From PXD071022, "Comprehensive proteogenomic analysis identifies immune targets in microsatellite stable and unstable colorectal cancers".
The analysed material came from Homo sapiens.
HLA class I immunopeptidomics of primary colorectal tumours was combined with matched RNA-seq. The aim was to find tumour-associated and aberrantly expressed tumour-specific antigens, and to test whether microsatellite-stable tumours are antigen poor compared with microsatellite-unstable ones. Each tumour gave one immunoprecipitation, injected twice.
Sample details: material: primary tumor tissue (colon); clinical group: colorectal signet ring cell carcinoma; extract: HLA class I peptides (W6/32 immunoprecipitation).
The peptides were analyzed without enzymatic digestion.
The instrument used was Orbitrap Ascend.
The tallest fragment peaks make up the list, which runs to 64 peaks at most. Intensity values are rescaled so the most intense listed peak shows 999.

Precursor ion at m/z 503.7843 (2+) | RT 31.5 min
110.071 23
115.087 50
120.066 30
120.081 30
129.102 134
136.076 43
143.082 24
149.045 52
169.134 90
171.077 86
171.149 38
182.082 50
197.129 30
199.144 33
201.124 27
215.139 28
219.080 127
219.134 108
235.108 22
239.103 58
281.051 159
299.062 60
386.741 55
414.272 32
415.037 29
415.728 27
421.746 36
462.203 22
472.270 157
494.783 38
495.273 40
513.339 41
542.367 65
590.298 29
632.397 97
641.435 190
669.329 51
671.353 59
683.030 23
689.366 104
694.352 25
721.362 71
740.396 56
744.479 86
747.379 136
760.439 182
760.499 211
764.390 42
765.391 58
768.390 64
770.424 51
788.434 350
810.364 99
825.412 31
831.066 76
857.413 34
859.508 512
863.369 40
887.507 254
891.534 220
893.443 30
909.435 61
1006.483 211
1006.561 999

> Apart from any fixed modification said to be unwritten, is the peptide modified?
Modifications to report: none.

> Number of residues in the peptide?
A total of 9 residues.

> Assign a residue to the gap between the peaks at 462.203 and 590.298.
The separation is 128.095, consistent with lysine (K) at residue mass 128.095.

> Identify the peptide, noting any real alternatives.
DMKSKVVVT (99%)

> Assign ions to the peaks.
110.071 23 ?
115.087 50 ?
120.066 30 y1
120.081 30 ?
129.102 134 ?
136.076 43 ?
143.082 24 ?
149.045 52 ?
169.134 90 ?
171.077 86 ?
171.149 38 ?
182.082 50 ?
197.129 30 ?
199.144 33 ?
201.124 27 y2-18
215.139 28 ?
219.080 127 a2
219.134 108 y2
235.108 22 ?
239.103 58 ?
281.051 159 ?
299.062 60 ?
386.741 55 ?
414.272 32 internal SKVV
415.037 29 ?
415.728 27 ?
421.746 36 ?
462.203 22 b4
472.270 157 ?
494.783 38 prec-18^2+
495.273 40 prec-17^2+
513.339 41 ?
542.367 65 ?
590.298 29 b5
632.397 97 y6
641.435 190 ?
669.329 51 ?
671.353 59 b6-18
683.030 23 ?
689.366 104 b6
694.352 25 ?
721.362 71 ?
740.396 56 ?
744.479 86 ?
747.379 136 ?
760.439 182 a7
760.499 211 y7
764.390 42 ?
765.391 58 ?
768.390 64 ?
770.424 51 b7-18
788.434 350 b7
810.364 99 ?
825.412 31 ?
831.066 76 ?
857.413 34 ?
859.508 512 a8
863.369 40 ?
887.507 254 b8
891.534 220 y8
893.443 30 ?
909.435 61 ?
1006.483 211 ?
1006.561 999 prec
Probable co-eluting peptide: PVDKNDVGY/2 at m/z 503.75, with y1 at 182.082; b2 at 197.129; y2 at 239.103; b7 at 768.390; y7 at 810.364; b8 at 825.412; y8 at 909.435